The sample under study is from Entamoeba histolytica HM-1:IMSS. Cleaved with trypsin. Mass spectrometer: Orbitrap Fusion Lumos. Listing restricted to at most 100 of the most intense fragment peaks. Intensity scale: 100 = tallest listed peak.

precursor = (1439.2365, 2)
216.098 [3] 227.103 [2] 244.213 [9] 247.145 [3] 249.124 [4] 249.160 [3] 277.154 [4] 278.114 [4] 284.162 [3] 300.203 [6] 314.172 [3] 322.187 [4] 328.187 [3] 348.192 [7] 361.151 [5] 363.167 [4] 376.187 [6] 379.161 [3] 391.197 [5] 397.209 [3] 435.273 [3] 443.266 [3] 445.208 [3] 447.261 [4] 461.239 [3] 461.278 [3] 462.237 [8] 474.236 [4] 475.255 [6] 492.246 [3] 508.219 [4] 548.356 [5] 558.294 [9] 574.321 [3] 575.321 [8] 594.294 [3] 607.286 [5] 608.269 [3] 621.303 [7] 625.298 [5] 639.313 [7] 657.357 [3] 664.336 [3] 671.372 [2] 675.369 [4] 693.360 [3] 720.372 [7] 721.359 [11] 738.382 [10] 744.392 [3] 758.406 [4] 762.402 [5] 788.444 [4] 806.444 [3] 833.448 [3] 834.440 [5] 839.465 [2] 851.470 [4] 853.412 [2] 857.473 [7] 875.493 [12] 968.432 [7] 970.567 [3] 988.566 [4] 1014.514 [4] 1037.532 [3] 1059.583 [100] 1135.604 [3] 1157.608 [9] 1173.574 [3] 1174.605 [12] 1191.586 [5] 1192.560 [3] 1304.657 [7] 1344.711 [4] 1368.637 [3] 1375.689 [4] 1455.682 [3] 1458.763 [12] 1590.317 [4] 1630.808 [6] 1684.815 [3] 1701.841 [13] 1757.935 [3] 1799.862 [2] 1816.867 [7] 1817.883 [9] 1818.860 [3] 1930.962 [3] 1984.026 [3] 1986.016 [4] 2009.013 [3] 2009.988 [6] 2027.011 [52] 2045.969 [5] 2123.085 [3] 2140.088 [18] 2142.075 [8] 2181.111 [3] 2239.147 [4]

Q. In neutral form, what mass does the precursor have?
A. 2876.458 Da. Working: subtract the proton mass 1.00728 from the m/z, then multiply by 2.

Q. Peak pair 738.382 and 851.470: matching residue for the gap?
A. It works out to 113.088, which fits leucine or isoleucine (L/I) (residue mass 113.084).

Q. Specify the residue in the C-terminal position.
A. Arginine, i.e. R.

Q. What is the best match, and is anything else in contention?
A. IYNTFVLPIDAGDNGIDPSPTELLFR, probability 0.99

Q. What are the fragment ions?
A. y2 = 322.19; y3 = 435.27; y4 = 548.36; y7 = 875.49; y9 = 1059.58; y10 = 1174.61; y12 = 1344.71; y13 = 1458.76; y15 = 1630.81; y16 = 1701.84; y17 = 1816.87; y19 = 2027.01; y20 = 2140.09; y21 = 2239.15; b2 = 277.15; b3 = 391.20; b4 = 492.25; b5 = 639.31; b6 = 738.38; b7 = 851.47; y16-NH3 = 1684.82; y17-NH3 = 1799.86; y19-H2O = 2009.01; y19-NH3 = 2009.99; y20-NH3 = 2123.09; b4-H2O = 474.24; b5-H2O = 621.30; b6-H2O = 720.37; b6-NH3 = 721.36; b7-H2O = 833.45; b7-NH3 = 834.44; a2 = 249.16; internal-NT = 216.10; internal-FV = 247.15; internal-TF = 249.12; internal-YN = 278.11; internal-TFV = 348.19; internal-YNT-H2O = 361.15; internal-NTF = 363.17; internal-YNT = 379.16; internal-PIDA = 397.21; internal-TFVL = 461.28; internal-NTFV = 462.24; y17 M+1 = 1817.88